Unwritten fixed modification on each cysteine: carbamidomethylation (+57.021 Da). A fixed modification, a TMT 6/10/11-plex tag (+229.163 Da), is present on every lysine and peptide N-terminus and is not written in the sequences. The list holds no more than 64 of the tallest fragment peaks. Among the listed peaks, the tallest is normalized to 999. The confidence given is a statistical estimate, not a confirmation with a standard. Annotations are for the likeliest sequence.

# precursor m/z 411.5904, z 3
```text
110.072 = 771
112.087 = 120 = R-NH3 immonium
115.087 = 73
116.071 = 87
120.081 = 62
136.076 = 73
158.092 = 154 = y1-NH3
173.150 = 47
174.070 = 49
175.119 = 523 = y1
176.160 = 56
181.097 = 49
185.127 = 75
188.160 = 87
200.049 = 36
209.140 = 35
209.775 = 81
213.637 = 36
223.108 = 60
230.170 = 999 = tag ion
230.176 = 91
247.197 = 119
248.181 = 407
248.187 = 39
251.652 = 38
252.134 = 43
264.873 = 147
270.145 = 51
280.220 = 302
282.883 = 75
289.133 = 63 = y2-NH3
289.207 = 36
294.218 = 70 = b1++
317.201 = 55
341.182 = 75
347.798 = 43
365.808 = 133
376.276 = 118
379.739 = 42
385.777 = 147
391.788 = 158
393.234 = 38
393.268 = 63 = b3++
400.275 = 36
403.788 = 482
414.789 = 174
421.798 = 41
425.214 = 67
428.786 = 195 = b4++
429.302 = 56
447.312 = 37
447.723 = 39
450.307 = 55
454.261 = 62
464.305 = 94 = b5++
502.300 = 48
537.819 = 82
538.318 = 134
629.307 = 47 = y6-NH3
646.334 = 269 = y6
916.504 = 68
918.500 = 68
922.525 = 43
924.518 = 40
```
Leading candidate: KPTAAMR (prob. 99%)
Modified residues: only the fixed ones
Formula: C48[13C]8H99N13[15N]2O13S
Monoisotopic mass: 1231.7477 Da
Precursor mass error: +1.4 ppm
Explained intensity: 33%
Bonds covered: 5 of 6
Species: Homo sapiens
Precursor neutral mass: 1231.749 Da

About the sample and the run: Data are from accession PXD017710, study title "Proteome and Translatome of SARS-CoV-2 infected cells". Source species: Homo sapiens. Sample conditions: run type: fraction series; material: cells; fraction: 8. Proteins were subjected to digestion with trypsin. Setup: Q Exactive HF, HCD.